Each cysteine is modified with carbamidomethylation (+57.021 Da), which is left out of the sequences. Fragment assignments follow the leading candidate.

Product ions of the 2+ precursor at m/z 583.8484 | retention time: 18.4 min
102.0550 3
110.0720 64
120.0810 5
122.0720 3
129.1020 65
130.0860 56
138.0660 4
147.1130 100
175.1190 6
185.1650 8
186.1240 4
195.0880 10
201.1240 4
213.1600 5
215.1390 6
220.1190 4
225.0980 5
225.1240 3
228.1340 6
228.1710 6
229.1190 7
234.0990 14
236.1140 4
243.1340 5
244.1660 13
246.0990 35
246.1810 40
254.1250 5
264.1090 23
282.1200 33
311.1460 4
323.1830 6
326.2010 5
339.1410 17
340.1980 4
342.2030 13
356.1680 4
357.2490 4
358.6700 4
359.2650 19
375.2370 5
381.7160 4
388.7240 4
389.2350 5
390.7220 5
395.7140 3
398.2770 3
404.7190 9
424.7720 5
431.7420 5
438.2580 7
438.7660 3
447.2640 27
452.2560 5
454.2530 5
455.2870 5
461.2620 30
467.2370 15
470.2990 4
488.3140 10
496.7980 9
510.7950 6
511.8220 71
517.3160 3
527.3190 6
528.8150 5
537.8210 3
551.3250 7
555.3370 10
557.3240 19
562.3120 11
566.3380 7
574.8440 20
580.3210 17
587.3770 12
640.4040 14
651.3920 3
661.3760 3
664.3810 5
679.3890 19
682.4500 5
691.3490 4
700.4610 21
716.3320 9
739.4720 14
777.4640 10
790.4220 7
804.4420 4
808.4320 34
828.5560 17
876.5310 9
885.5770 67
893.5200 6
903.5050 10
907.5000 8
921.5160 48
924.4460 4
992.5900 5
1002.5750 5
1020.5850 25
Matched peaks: 102.0550 (imm(E)); 110.0720 (imm(H)); 129.1020 (y1-H2O); 130.0860 (y1-NH3); 147.1130 (y1); 185.1650 (internal IV-CO); 186.1240 (internal GK); 195.0880 (internal HG); 201.1240 (internal VE-CO); 213.1600 (internal IV); 215.1390 (internal EL-CO); 225.0980 (internal SH); 225.1240 (internal EL-H2O); 228.1710 (y2-H2O); 229.1190 (internal VE); 243.1340 (internal EL); 246.1810 (y2); 254.1250 (a3); 264.1090 (b3-H2O); 282.1200 (b3); 311.1460 (a4); 323.1830 (internal HGK); 339.1410 (b4); 340.1980 (b7(2+)); 342.2030 (internal IVE); 359.2650 (y3); 395.7140 (b8-H2O(2+)); 398.2770 (internal GKIV); 404.7190 (b8(2+)); 452.2560 (b9-H2O(2+)); 455.2870 (internal IVEL); 461.2620 (b9(2+)); 467.2370 (b5); 470.2990 (y4-H2O); 510.7950 (b10(2+)); 511.8220 (y9(2+)); 555.3370 (y10(2+)); 562.3120 (b6-H2O); 574.8440 (precursor-H2O(2+)); 580.3210 (b6); 587.3770 (y5); 651.3920 (a7); 661.3760 (b7-H2O); 679.3890 (b7); 682.4500 (y6-H2O); 700.4610 (y6); 790.4220 (b8-H2O); 808.4320 (b8); 828.5560 (y7); 885.5770 (y8); 893.5200 (a9); 903.5050 (b9-H2O); 921.5160 (b9); 992.5900 (a10); 1002.5750 (b10-H2O); 1020.5850 (b10)
Interpretation: GSHGKIVELVK
Confidence: 0.99
PTMs: none; Chemical formula: C52H91N15O15; Calculated monoisotopic mass: 1165.6819 Da; Error: +0.3 ppm; Cleavages seen: 10 of 10; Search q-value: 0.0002; From protein: Alpha-1-antiproteinase (SERPINA1, P34955); Protein positions: 186-196

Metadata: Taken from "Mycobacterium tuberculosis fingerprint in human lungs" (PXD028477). The study covers Homo sapiens and Mycobacterium tuberculosis H37Rv. Sample details: material: exhaled breath condensate; extract: total protein, trypsin digest. The protease used was trypsin. For these measurements the instrument was Q Exactive HF-X.